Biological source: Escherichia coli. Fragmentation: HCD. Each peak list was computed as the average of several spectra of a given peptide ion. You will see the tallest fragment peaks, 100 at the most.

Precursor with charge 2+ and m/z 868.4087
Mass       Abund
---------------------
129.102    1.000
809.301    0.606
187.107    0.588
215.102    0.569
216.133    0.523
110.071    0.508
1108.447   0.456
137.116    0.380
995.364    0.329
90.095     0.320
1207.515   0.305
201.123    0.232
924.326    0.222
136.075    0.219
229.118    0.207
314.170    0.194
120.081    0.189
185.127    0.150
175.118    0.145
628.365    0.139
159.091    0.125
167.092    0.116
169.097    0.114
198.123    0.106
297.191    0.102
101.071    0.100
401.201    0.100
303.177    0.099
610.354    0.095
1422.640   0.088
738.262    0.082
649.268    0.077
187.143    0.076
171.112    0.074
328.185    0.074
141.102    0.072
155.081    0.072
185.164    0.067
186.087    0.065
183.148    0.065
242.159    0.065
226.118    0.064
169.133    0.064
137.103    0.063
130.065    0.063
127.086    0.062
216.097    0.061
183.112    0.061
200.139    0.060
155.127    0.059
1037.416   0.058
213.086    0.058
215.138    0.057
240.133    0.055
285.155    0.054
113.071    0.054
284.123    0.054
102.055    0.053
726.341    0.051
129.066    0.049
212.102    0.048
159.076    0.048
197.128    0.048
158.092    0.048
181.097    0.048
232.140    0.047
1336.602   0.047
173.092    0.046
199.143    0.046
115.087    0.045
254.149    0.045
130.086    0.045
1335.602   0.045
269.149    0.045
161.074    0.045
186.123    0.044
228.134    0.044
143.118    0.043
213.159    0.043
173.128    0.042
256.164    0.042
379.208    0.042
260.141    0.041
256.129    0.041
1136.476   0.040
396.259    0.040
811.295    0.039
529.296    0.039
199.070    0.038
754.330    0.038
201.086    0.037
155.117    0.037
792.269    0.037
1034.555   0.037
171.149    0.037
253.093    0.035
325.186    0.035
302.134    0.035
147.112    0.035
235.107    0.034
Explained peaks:
303.177,y3
649.268,y6
809.301,y7
924.326,y8
995.364,y9
1108.447,y10
1207.515,y11
1335.602,y12
1422.640,y13
215.102,b2
314.170,b3
401.201,b4
529.296,b5
628.365,b6
792.269,y7-17
610.354,b6-18
187.107,a2
102.055,imm(E)
1336.602,y12 M+1
Best match: DVVSKVIADC(cam)GC(cam)EGRA (prob. 0.99)
Modifications: carbamidomethylation on C10 and carbamidomethylation on C12
Molecular formula: C69H118N22O26S2
Calculated monoisotopic mass: 1734.8029 Da
Protein match: D-tagatose-1,6-bisphosphate aldolase subunit GatY (gatY, P0C8J6)
Residues: 269-284
Protein's organism: Escherichia coli
Order not fixed by the main ion series: D1-V2, G11-E13, G14-A16